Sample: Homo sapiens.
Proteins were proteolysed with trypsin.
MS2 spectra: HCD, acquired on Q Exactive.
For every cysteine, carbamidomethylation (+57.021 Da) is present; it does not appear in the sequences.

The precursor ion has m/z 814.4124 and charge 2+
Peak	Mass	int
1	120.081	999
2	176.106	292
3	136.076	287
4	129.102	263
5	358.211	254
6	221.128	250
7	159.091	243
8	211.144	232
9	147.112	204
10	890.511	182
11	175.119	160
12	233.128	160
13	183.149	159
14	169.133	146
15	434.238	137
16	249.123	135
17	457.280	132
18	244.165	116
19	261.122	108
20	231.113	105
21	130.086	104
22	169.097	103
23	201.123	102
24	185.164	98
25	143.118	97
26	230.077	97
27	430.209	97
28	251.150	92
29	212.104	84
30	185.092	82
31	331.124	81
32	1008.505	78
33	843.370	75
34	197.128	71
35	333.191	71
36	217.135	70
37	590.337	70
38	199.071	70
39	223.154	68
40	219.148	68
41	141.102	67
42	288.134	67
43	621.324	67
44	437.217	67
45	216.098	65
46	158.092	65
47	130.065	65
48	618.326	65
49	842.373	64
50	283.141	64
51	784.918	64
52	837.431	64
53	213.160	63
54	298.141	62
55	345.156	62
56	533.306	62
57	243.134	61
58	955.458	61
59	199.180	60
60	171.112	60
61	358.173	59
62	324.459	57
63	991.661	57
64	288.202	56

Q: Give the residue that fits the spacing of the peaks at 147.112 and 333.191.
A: The observed gap, 186.079, agrees with the residue mass of tryptophan (W), 186.079.

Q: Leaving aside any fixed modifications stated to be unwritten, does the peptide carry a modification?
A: No reportable modification.

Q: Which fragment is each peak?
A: F immonium = 120.081 | Y immonium = 136.076 | y1-H2O = 129.102 | internal PLF = 358.211 | a2 = 221.128 | W immonium = 159.091 | y1 = 147.112 | y7 = 890.511 | y3 = 434.238 | b2 = 249.123 | internal PLFV = 457.280 | b2-H2O = 231.113 | y1-NH3 = 130.086 | internal TND = 331.124 | y2 = 333.191 | internal PYPLF = 618.326 | b3-H2O = 345.156 | y4 = 533.306 | internal PYP = 358.173

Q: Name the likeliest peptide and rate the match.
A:
#1 FTNDPYPLFVTWK, almost certain, 99%

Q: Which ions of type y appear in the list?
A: y1, y2, y3, y4 and y7.

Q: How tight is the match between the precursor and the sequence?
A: m/z (calc) = 814.4114; error = +1.2 ppm.

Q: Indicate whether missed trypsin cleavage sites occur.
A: No missed sites.

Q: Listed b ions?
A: b2.